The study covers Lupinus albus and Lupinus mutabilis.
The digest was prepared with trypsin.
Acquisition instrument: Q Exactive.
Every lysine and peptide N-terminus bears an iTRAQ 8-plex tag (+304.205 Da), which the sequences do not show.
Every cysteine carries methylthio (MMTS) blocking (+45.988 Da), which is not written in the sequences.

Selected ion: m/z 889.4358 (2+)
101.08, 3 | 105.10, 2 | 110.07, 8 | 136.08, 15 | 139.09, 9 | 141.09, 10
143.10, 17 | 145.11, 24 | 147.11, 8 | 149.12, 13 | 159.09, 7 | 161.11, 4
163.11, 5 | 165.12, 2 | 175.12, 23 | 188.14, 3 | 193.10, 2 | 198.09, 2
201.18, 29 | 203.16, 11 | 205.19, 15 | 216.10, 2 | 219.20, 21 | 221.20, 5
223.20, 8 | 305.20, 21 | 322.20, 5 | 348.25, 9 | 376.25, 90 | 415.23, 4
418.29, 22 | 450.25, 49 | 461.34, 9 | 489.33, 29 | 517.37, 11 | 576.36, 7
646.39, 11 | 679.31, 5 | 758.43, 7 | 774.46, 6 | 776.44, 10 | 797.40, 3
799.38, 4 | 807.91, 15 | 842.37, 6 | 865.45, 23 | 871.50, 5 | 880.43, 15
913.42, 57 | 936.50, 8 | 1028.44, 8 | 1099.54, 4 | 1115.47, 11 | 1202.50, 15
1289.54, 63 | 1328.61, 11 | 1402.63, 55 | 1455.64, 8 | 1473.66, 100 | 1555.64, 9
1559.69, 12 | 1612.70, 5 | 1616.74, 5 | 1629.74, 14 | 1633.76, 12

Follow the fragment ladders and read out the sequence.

Charge 2+ and m/z 889.4358 put the neutral mass of the precursor at 1776.857 Da.

y series (read from the C-terminus; start 19.018, water plus a proton):
y1 175.12: +156.10 = R
y3 450.25: +275.13 = maybe F + Q; order not shown
y5 679.31: +229.06 = maybe D + N; order not shown
y6 842.37: +163.06 = Y
y7 913.42: +71.05 = A
y8 1028.44: +115.02 = D
y9 1115.47: +87.03 = S
y10 1202.50: +87.03 = S
y11 1289.54: +87.04 = S
y12 1402.63: +113.09 = L/I
Intact peptide (MH+) less the final y ion: 375.23 = A with the terminal +304.21

b series read N-terminus first; origin at a proton (1.007):
b1 376.25: +375.24 = A with the terminal +304.21
b2 489.33: +113.08 = L/I
b3 576.36: +87.03 = S
b(n) 865.45: +289.09 = an open gap
b(n) 936.50: +71.05 = A

What the steps support is ALSSSDAY(229.06 Da)(275.13 Da)R; they leave the rest open. I and L are not distinguished.

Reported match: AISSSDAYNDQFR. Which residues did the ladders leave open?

- ND: calculated 229.070, observed 229.06
- QF: calculated 275.127, observed 275.13
The peptide's calculated mass is 1776.859 Da.

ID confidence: 0.99
Peak labels: 175.12 y1, 450.25 y3, 679.31 y5, 842.37 y6, 913.42 y7, 1028.44 y8, 1115.47 y9, 1202.50 y10, 1289.54 y11, 1402.63 y12, 376.25 b1, 489.33 b2, 576.36 b3, 865.45 b6, 936.50 b7, 1099.54 b8, 1328.61 b10, 348.25 a1, 461.34 a2, 880.43 precursor-H2O++, 136.08 immonium Y